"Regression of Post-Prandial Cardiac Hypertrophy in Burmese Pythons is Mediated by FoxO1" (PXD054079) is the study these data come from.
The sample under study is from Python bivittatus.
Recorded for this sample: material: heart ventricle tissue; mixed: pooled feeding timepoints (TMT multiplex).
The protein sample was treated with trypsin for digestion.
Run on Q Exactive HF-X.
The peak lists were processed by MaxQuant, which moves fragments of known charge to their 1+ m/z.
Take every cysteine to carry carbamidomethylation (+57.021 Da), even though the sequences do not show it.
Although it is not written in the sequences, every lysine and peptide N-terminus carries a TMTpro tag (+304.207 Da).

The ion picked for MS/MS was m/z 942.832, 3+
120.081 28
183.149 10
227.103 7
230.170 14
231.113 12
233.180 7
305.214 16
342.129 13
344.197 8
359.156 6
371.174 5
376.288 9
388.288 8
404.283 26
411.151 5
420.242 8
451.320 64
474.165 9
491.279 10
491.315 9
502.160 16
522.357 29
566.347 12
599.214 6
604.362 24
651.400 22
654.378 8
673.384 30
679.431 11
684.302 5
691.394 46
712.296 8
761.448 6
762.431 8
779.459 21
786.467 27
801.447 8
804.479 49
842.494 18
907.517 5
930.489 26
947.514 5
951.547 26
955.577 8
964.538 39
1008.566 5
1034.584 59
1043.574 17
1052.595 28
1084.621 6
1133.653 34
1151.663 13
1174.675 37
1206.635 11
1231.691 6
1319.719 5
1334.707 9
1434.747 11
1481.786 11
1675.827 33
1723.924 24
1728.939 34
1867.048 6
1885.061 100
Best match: DALSLFTVPEDCPIGQQEAK
How sure: 0.99
Also possible: none in contention
Chemical formula: C112[13C]14H202N26[15N]4O40S
Calculated mass: 2825.4766 Da
Matched intensity: 62%
Backbone bonds with an ion: 16 of 19
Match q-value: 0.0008
Protein match: AMP deaminase (AMPD3, A0A9F5J1R5)
Residues the ladder does not order: P9-D11, P13-I14
Peak identities:
120.081 → Imm-F
227.103 → PE internal
305.214 → whole tag
342.129 → PED internal
371.174 → CPI internal
420.242 → b1
451.320 → y1
491.279 → b2
502.160 → PEDC internal
522.357 → y2
599.214 → PEDCP internal
604.362 → b3
651.400 → y3
673.384 → b4-18
691.394 → b4
712.296 → PEDCPI internal
761.448 → y4-18
762.431 → y4-17
779.459 → y4
786.467 → b5-18
804.479 → b5
907.517 → y5
947.514 → y6-17
951.547 → b6
964.538 → y6
1034.584 → b7-18
1052.595 → b7
1133.653 → b8-18
1151.663 → b8
1174.675 → y8
1334.707 → y9
1675.827 → y12